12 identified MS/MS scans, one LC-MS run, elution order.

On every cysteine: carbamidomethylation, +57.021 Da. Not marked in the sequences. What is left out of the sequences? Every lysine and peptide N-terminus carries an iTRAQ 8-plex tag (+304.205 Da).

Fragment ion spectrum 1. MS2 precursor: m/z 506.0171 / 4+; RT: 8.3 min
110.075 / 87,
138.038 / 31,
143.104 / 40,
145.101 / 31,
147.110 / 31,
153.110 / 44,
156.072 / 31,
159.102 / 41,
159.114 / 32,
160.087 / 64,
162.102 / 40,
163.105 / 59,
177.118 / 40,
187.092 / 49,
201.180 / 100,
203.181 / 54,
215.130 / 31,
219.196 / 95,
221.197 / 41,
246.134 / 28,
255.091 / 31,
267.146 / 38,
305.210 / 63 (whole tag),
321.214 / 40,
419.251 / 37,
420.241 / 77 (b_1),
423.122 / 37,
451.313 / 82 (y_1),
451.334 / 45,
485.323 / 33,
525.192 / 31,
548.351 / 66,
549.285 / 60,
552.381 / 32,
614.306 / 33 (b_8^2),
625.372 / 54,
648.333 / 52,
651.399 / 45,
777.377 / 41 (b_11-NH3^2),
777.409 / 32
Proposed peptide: DLQGQHDELETK
How sure: 90%
Other possibilities: none in contention

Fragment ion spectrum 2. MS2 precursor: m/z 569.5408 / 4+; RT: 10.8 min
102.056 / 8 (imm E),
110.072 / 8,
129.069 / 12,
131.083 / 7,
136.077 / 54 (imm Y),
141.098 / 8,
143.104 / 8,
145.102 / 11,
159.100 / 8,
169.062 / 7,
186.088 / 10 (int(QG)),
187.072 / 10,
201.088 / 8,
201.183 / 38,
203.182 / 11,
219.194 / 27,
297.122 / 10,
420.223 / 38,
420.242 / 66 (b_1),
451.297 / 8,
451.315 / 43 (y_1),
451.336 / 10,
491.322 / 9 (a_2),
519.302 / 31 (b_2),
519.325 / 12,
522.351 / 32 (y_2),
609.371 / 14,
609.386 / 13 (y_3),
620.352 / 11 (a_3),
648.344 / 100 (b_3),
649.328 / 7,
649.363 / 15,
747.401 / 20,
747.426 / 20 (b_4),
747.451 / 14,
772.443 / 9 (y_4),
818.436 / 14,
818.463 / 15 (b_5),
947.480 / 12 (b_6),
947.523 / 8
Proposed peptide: DVEVAEQGQGGEYSAK
How sure: 99%
Other possibilities: none in contention

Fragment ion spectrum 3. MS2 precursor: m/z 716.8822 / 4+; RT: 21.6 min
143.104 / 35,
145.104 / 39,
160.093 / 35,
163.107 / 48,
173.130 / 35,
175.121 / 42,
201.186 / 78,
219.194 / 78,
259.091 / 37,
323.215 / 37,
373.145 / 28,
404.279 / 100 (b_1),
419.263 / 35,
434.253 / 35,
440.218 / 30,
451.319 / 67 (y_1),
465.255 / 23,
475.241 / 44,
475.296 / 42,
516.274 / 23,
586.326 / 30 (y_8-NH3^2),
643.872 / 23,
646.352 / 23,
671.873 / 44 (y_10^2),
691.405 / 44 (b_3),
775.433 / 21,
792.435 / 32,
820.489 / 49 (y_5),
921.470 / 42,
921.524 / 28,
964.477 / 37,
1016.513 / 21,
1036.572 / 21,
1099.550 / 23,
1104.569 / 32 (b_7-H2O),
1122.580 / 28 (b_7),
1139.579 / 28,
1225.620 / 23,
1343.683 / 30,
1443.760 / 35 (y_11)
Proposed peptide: VTWTENSVTVTGPPRDPSGQK
How sure: 90%
Other possibilities: none in contention

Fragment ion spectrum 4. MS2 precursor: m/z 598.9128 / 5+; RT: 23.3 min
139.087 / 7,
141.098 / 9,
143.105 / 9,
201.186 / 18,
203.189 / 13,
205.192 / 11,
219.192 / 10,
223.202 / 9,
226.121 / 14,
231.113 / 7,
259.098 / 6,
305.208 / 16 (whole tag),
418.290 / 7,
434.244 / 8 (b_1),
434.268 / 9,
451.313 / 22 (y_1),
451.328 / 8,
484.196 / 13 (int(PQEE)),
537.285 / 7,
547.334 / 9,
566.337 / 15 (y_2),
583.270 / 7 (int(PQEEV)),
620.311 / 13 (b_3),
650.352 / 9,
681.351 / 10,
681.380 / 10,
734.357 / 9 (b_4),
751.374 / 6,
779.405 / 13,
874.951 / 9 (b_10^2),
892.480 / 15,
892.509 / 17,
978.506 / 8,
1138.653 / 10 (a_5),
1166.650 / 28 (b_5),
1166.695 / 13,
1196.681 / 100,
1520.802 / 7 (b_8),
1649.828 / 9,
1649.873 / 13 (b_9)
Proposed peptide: EGENKPQEEVIATEFDDK
How sure: 99%
Other possibilities: none in contention

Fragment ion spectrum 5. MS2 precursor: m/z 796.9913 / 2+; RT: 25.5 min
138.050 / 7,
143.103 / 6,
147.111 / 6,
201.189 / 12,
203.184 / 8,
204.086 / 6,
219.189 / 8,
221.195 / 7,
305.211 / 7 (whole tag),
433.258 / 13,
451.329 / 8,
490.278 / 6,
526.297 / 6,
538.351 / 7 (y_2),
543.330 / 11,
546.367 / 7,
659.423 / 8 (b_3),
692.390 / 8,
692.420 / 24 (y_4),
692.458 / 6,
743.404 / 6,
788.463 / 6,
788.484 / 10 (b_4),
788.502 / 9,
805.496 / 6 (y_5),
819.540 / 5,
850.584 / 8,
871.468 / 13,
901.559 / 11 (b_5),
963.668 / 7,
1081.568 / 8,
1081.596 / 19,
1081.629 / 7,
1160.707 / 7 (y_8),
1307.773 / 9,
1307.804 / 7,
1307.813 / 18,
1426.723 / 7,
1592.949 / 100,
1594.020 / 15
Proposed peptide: QLLEIPGSK
How sure: 90%
Other possibilities: none in contention

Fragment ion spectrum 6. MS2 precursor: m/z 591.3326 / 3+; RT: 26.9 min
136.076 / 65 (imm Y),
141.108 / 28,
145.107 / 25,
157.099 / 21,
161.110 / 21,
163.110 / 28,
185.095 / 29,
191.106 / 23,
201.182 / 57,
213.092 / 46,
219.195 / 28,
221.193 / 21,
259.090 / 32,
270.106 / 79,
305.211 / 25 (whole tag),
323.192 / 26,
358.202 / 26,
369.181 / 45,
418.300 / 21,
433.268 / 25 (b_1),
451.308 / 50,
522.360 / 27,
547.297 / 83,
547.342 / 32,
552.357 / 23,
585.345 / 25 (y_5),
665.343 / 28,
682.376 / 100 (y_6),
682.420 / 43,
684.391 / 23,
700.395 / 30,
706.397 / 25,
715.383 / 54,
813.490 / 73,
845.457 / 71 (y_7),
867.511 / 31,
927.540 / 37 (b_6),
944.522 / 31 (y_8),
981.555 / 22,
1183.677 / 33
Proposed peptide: QNPALVYPPELAR
How sure: 90%
Other possibilities: none in contention

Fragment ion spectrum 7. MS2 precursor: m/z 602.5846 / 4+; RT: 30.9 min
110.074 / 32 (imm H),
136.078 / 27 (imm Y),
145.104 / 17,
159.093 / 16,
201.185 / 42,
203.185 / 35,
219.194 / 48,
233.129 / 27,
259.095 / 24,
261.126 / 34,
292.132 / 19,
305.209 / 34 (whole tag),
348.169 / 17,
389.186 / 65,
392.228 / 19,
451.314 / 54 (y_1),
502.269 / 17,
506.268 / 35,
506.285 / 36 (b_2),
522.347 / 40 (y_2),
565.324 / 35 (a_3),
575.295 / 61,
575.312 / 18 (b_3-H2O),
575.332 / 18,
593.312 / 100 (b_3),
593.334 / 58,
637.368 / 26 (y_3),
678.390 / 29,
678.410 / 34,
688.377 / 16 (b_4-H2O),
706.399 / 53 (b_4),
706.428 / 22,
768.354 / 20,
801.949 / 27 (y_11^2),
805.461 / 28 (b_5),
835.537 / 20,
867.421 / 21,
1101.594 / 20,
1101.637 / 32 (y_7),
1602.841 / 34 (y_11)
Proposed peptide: SNSLVPYQLHEVVDAK
How sure: 90%
Other possibilities: none in contention

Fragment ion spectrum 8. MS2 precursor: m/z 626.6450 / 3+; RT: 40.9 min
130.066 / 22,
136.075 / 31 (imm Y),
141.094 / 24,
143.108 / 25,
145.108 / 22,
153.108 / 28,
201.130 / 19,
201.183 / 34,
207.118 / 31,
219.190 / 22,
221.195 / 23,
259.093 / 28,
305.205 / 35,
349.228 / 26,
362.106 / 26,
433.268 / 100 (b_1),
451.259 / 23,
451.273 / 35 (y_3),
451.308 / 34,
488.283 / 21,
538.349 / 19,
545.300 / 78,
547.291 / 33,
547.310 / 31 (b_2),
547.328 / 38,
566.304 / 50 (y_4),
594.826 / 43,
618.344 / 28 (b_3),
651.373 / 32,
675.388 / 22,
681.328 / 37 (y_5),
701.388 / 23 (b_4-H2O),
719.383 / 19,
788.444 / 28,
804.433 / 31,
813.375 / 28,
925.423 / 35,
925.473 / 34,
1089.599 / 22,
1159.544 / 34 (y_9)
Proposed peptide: QNATSFLMDDIYR
How sure: 99%
Other possibilities: none in contention

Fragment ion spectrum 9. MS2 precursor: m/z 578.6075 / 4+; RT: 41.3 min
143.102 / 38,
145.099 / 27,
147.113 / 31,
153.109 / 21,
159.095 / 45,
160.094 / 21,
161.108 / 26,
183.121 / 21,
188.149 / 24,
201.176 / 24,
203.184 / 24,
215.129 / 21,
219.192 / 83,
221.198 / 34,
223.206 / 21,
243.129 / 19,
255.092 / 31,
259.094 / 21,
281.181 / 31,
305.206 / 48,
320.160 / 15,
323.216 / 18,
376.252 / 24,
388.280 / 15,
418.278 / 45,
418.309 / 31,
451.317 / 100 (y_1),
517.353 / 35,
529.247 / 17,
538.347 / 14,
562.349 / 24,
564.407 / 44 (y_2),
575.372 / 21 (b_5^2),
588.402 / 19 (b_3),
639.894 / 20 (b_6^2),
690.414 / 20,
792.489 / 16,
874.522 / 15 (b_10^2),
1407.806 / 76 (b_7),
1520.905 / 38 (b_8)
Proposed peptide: LVAEKEELLNLK
How sure: 99%
Other possibilities: none in contention

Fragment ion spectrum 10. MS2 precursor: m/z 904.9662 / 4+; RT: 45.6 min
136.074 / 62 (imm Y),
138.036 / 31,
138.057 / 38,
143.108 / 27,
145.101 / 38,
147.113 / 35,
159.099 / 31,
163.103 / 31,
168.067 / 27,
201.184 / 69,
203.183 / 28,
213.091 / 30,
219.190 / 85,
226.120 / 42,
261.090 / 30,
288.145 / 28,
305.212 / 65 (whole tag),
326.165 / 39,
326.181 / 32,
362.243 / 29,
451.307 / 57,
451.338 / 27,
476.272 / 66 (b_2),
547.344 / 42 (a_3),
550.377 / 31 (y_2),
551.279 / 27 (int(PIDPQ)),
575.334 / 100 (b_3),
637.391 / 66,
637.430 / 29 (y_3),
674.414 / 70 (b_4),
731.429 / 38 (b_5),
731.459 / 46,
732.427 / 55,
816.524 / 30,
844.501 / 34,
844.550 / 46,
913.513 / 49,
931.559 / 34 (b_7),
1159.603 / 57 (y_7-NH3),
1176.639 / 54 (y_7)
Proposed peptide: GNVVGLSQNTGEPIDPQMEGIFDNYSVK
How sure: 90%
Other possibilities: none in contention

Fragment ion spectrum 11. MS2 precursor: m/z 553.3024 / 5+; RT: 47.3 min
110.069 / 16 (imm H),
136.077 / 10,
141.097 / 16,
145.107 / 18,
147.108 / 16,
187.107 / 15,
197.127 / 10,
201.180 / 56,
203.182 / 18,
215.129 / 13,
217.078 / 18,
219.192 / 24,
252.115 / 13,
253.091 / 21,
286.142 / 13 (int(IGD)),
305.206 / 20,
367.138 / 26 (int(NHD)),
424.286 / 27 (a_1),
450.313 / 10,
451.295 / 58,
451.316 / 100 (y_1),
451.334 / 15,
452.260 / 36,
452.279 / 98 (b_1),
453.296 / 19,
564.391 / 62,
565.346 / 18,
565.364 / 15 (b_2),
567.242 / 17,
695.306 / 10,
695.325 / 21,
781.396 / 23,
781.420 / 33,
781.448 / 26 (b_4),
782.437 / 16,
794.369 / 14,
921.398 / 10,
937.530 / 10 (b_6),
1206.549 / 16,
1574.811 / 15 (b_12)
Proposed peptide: FITDVGATVNHDPEIGDLLK
How sure: 90%
Other possibilities: none in contention

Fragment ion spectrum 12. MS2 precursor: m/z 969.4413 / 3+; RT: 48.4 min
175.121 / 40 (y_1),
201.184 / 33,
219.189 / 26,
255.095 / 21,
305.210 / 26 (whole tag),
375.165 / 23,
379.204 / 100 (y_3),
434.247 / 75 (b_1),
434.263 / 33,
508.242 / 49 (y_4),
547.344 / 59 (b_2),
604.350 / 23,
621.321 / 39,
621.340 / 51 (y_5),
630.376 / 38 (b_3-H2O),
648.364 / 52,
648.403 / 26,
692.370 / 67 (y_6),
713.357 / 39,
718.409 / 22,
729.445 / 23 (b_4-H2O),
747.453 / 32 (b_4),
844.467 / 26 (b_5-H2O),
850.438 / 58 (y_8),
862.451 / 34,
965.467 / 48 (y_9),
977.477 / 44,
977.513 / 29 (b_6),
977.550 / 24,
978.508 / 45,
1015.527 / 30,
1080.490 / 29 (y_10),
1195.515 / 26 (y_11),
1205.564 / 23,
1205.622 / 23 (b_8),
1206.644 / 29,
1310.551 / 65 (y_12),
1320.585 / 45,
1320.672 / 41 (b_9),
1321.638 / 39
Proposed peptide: ELTVDDIDDFEDDDDSAALEGFR
How sure: 99%
Other possibilities: none in contention

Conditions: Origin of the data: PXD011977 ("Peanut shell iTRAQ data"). The biological source of the sample is Arachis hypogaea. Cleavage enzyme: trypsin. The measurements were made on TripleTOF 5600.